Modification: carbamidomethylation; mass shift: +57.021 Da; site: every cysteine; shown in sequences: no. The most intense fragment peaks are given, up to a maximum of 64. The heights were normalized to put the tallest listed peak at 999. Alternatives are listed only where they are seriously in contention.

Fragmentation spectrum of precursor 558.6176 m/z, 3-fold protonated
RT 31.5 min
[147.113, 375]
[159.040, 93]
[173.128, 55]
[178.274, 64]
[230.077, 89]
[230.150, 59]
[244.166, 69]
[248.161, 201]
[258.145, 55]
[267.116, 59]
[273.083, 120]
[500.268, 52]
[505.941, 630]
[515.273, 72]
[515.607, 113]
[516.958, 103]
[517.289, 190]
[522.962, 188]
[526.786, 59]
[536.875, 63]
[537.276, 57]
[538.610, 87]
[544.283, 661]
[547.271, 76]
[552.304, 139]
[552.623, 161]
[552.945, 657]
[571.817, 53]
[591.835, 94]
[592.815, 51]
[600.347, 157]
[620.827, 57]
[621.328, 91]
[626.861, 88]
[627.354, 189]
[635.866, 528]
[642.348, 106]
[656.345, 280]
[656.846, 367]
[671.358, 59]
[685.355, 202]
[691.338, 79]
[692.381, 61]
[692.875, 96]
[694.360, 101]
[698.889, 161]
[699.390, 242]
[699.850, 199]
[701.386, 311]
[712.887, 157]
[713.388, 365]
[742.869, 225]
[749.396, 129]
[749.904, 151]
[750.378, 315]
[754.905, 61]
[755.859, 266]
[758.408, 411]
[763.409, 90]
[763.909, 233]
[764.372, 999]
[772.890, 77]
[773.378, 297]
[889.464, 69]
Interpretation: (carb)-DNMALQRVREAAEK
How sure: good
Mods: carbamylation on the N-terminus | Chemical formula: C67H116N24O24S | Theoretical neutral mass: 1672.8315 Da | Bond coverage: 7 of 13 | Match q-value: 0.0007 | Residues the ladder does not order: L5-R9, E10-A12
Peaks accounted for:
| m/z | ion |
|---|---|
| 764.372 | b13 2+ |
| 552.945 | precursor-NH3 3+ |
| 505.941 | y13 3+ |
| 635.866 | y11 2+ |
| 758.408 | y13 2+ |
| 147.113 | y1 |
| 701.386 | y12 2+ |
| 755.859 | b13-NH3 2+ |
| 699.850 | b12 2+ |
| 627.354 | y11-NH3 2+ |
| 600.347 | y10 2+ |
| 749.904 | y13-H2O 2+ iso1 |
| 749.396 | y13-H2O 2+ |
| 273.083 | b2 |
| 692.875 | y12-NH3 2+ |
| 591.835 | y10-NH3 2+ |
| 159.040 | b1 |
| 626.861 | y11-H2O 2+ |
| 691.338 | b12-NH3 2+ |
| 547.271 | y5 |
| 692.381 | y12-H2O 2+ |
| 258.145 | y2-H2O |

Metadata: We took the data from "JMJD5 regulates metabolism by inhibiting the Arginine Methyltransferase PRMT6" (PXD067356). Organisms in this study: Homo sapiens and Mus musculus. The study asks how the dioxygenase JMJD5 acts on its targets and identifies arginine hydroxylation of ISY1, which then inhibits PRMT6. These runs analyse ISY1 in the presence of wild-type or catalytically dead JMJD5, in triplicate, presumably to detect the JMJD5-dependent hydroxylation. Proteins were proteolysed with trypsin. Spectra from Orbitrap Fusion Lumos, fragmentation method HCD.